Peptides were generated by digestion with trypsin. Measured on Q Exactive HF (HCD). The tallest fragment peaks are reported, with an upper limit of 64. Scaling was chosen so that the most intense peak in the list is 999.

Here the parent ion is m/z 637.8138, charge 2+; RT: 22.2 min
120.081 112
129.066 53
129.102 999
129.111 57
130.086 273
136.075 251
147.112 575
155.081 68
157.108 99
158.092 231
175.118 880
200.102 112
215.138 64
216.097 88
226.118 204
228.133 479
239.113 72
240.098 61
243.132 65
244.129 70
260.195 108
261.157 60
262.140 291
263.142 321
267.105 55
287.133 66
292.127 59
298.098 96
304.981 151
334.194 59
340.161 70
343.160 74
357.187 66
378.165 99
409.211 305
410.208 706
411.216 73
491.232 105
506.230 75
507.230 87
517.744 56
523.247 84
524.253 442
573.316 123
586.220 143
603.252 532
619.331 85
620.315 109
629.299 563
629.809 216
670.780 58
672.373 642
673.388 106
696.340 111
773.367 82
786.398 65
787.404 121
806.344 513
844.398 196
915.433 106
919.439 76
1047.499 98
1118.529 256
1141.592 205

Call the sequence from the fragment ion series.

For precursor m/z 637.8138 and charge 2+: neutral mass 1273.613 Da.

y series, C-terminal residue first, counted from water plus a proton (19.018):
y1 175.118: +156.100 = R
y(n) 672.373: +497.255 = a gap, not read here
y(n) 787.404: +115.031 = maybe D
y(n) 1047.499: +260.095 = a gap that may be E + M (this step gives no order)
y(n) 1118.529: +71.030 = A
Mass difference, last y ion to MH+: 156.09 = R

b series, read from the N-terminus, starting from a proton (1.007):
b(n) 357.187: +356.180 = a gap, not read here
b(n) 603.252: +246.065 = a gap that may be D + M (this step gives no order)
b(n) 773.367: +170.115 = a gap that may be A + V, or G + L/I (this step gives no order)
b(n) 844.398: +71.031 = A
b(n) 915.433: +71.035 = A
Mass difference, last b ion to MH+ minus H2O: 341.18 = a gap, not read here

From b 357.187, y 1047.499 and the neutral mass: 129.06 = E
From b 357.187, y 787.404 and the neutral mass: 131.04 = M
From b 915.433, y 175.118 and the neutral mass: 185.08 = a gap that may be A + N, or G + Q (this step gives no order)

Putting the steps together: RAEM[115.031 Da][170.115 Da]AA[185.08 Da]R. This is not a full sequence.

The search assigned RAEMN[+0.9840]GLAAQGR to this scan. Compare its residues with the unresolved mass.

N[+0.9840] accounts for the 115.031 gap (calc. 115.027).
GL accounts for the 170.115 gap (calc. 170.106).
QG accounts for the 185.08 gap (calc. 185.080).
Peptide mass: 1273.620 Da (calculated).

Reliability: confident
Matched peaks:
175.118 → y1
672.373 → y7
787.404 → y8
1047.499 → y10
524.253 → y10++
1118.529 → y11
357.187 → b3
603.252 → b5
773.367 → b7
844.398 → b8
915.433 → b9
157.108 → y1-H2O
158.092 → y1-NH3
340.161 → b3-NH3
586.220 → b5-NH3
129.111 → a1
629.299 → parent-NH3++